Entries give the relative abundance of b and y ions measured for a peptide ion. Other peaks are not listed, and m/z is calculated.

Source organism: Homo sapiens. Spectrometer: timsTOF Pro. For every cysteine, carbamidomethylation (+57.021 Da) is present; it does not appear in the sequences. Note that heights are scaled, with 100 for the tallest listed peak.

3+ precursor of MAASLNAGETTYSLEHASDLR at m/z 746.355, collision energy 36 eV
```
288.203 / 42.07% y2
361.154 / 74.41% b4
514.262 / 67.09% y9 2+
561.299 / 27.44% y5
646.318 / 64.01% y11 2+
659.318 / 53.03% b7
696.841 / 58.54% y12 2+
698.358 / 100.00% y6
761.363 / 72.56% y13 2+
789.873 / 56.10% y14 2+
825.392 / 40.23% y15 2+
827.401 / 53.03% y7
845.382 / 52.44% b9
882.413 / 68.90% y16 2+
940.485 / 28.05% y8
982.471 / 25.00% y18 2+
1017.990 / 68.90% y19 2+
1027.517 / 55.47% y9
1190.580 / 70.75% y10
1392.675 / 37.79% y12
```

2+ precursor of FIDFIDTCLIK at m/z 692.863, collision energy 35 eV
```
261.160 / 68.85% b2
376.187 / 62.30% b3
533.312 / 50.73% y4
634.359 / 97.80% y5
749.386 / 63.77% y6
751.366 / 57.96% b6
862.470 / 100.00% y7
1009.539 / 73.19% y8
1124.566 / 34.79% y9
1125.529 / 41.31% b9
1237.650 / 33.33% y10
```

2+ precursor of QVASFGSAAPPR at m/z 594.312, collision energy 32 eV
```
369.224 / 100.00% y3
598.331 / 48.27% y6
655.352 / 65.53% y7
802.421 / 70.70% y8
889.453 / 75.00% y9
960.490 / 50.88% y10
```

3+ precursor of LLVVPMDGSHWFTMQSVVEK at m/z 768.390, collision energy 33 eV
```
227.175 / 50.49% b2
326.244 / 27.22% b3
375.224 / 37.38% y3
425.312 / 21.97% b4
474.292 / 19.68% y4
561.324 / 16.72% y5
739.858 / 39.67% y12 2+
768.369 / 28.52% y13 2+
820.423 / 2.95% y7
939.929 / 100.00% y16 2+
989.464 / 50.15% y17 2+
1038.998 / 30.81% y18 2+
1068.539 / 21.31% y9
```

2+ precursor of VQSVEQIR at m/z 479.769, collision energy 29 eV
```
288.203 / 15.62% y2
416.262 / 16.96% y3
545.304 / 23.97% y4
644.373 / 10.33% y5
731.405 / 100.00% y6
859.463 / 23.84% y7
```

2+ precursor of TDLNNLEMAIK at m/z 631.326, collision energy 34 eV
```
217.082 / 95.75% b2
331.234 / 42.97% y3
558.252 / 57.76% b5
591.317 / 88.72% y5
704.401 / 28.88% y6
800.378 / 54.93% b7
818.444 / 100.00% y7
932.487 / 64.06% y8
1045.571 / 45.78% y9
```